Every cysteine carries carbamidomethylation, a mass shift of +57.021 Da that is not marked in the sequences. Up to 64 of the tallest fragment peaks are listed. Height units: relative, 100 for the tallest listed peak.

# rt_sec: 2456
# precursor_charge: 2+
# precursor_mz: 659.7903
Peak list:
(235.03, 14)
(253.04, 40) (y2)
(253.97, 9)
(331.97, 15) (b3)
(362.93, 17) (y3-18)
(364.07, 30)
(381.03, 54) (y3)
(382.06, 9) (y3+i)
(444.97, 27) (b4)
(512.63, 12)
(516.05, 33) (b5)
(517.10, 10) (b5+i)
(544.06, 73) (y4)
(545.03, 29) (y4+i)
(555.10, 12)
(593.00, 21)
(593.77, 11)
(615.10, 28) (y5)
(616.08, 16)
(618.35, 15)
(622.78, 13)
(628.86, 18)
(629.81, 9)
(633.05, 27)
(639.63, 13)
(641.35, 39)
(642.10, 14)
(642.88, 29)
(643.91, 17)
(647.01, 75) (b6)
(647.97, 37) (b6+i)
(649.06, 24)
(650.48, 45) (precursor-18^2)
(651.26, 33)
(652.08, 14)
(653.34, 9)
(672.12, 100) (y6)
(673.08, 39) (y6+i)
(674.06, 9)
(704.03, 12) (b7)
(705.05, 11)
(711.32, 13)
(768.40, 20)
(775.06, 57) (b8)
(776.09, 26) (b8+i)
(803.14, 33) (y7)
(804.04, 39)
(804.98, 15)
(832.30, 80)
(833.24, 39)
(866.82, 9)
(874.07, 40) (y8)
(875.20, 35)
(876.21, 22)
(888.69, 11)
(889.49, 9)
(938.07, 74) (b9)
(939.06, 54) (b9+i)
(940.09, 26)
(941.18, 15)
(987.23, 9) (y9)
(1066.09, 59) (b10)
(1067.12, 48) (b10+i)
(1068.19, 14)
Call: DSEIAMGAYQPH
How sure: 0.99
Lower-ranked matches: -
Mods: none | Calculated monoisotopic mass: 1317.5660 Da | Intensity explained: 58% | Bond coverage: 8 of 11 | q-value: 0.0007 | Cleavage: one end was not made by the enzyme | Order not fixed by the main ion series: D1-E3, P11-H12

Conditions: The protease here was trypsin. Dissociation method: CID. The fragment scans are low resolution (about ±0.5 m/z).